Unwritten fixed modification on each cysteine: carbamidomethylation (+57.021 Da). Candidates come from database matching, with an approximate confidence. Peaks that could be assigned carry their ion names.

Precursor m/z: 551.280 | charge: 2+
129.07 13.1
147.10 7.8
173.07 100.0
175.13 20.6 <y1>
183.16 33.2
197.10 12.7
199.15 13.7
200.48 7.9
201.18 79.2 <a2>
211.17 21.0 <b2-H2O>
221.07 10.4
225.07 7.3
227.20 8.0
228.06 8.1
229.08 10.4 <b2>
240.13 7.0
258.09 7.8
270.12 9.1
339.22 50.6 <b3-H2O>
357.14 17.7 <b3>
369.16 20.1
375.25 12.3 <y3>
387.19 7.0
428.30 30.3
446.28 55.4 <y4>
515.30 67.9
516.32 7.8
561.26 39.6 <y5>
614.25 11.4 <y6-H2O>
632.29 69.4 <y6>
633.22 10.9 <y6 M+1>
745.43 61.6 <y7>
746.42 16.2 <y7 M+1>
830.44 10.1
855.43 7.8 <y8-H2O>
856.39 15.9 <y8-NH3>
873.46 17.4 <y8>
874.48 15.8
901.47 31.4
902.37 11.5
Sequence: EVQLADAAER (prob. 99%)
Modifications: none
Matched intensity: 54%
Bonds covered: 7 of 9
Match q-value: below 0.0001
Measured neutral mass: 1100.545 Da
Order not fixed by the main ion series: E1-V2, A8-E9

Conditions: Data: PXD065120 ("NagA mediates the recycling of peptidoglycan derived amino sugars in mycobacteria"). Sample organism: Mycolicibacterium smegmatis. Sample details: material: whole cells; medium: Middlebrook 7H9; time: mid-exponential phase (OD600 0.8); genotype: nagA deletion mutant. Cleavage enzyme: trypsin. The instrument in this experiment was Orbitrap Fusion. Fragments were measured at unit resolution, so match them within 0.5 m/z.